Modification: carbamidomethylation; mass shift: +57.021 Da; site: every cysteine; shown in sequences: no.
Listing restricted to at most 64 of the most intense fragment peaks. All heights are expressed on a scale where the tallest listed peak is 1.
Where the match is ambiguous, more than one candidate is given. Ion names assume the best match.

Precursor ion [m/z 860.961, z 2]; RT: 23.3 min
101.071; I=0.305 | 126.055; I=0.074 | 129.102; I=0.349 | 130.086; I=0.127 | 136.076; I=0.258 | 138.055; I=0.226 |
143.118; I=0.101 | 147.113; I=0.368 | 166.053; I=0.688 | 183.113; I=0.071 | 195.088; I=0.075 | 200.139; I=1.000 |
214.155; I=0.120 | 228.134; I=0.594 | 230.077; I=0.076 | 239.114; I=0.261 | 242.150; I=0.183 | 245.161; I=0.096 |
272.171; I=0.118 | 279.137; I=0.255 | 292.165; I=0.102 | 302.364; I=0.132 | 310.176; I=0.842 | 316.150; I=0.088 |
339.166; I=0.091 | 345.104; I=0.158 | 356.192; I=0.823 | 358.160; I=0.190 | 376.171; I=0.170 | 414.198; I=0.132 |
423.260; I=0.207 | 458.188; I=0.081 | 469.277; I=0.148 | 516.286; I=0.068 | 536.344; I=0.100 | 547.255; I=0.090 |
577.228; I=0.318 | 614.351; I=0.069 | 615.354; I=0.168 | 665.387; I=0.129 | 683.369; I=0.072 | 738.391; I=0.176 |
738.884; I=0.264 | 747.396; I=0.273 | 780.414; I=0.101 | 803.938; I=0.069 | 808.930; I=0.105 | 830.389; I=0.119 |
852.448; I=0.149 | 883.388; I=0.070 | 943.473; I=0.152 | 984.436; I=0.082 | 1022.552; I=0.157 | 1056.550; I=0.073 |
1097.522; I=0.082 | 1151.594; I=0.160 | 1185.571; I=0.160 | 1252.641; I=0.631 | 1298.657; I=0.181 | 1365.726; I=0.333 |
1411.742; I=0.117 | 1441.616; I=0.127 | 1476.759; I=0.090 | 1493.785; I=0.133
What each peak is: imm. Q = 101.071, y1-H2O+ = 129.102, y1-NH3+ = 130.086, imm. Y = 136.076, y1+ = 147.113, a2+ = 200.139, internal-IQ-CO = 214.155, b2+ = 228.134, internal-IQ = 242.150, y2-H2O+ = 292.165, y2+ = 310.176, b3-NH3+ = 339.166, b3+ = 356.192, internal-DEI = 358.160, y3+ = 423.260, b4+ = 469.277, y4+ = 536.344, y5+ = 665.387, y11++ = 683.369, y12-H2O++ = 738.391, y12-NH3++ = 738.884, y12++ = 747.396, y6+ = 780.414, y13++ = 803.938, precursor-NH3++ = 852.448, y8+ = 1022.552, y9+ = 1151.594, b10+ = 1185.571, y10+ = 1252.641, b11+ = 1298.657, y11+ = 1365.726, b12+ = 1411.742, y12-NH3+ = 1476.759, y12+ = 1493.785
Rank 1: NIQITENKDEIIYK - tentative / NIQITENKDELIYK - tentative
I/L variants: identical fragment masses.

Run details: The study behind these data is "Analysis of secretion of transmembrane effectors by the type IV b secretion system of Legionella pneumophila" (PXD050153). Sample: Legionella pneumophila. Sucrose gradient membrane fractionation into 12 fractions, optional 8 M urea extraction, SDS-PAGE, in-gel trypsin/chymotrypsin digestion; Easy-nLC 1200 reversed phase 57 or 87 min gradient, Q Exactive HF data-dependent HCD. Protein digestion was performed with trypsin. The fragmentation method was HCD.